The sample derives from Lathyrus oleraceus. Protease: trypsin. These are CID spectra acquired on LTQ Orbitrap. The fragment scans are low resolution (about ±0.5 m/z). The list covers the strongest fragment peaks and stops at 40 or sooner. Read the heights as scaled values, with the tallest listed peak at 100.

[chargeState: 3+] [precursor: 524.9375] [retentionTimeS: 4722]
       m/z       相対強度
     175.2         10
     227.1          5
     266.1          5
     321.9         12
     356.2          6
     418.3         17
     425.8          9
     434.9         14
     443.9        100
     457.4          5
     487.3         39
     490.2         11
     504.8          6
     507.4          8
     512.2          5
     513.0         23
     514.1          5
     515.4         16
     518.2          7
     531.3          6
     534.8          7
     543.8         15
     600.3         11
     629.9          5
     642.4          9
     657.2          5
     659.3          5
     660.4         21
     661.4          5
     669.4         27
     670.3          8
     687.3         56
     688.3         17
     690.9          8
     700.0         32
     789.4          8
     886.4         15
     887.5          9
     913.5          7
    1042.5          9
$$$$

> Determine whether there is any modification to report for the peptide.
No modifications to list.

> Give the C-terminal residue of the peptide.
It is arginine (R).

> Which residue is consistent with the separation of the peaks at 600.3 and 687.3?
Taking the difference yields 87.0, in agreement with serine (S), residue mass 87.0.

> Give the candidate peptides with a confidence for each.
- ASRGDLSPEELKDR	0.99

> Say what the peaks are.
y1 at 175.2, y3 at 418.3, y4 at 531.3, y4++ at 266.1, y5 at 660.4, y6 at 789.4, y7 at 886.4, y7++ at 443.9, y9++ at 543.8, y11++ at 629.9, b6 at 600.3, b7 at 687.3, b9 at 913.5, b9++ at 457.4, b10 at 1042.5, b13++ at 700.0, y7-H2O++ at 434.9, y9-H2O++ at 534.8, b7-H2O at 669.4, b13-H2O++ at 690.9, b5 or y8++ at 487.3, b12++ or y5-H2O at 642.4, y5 13C at 661.4, b7-H2O 13C at 670.3, b7 13C at 688.3, y7 13C at 887.5

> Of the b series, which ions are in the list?
b6, b7, b9, b10 and b13.

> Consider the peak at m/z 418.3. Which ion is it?
The ion y3 gives the peak at m/z 418.3; it corresponds to the last 3 residues (KDR), charge 1+.

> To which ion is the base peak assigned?
Identity of m/z 443.9: y7++ - the last 7 residues (PEELKDR), charge 2+.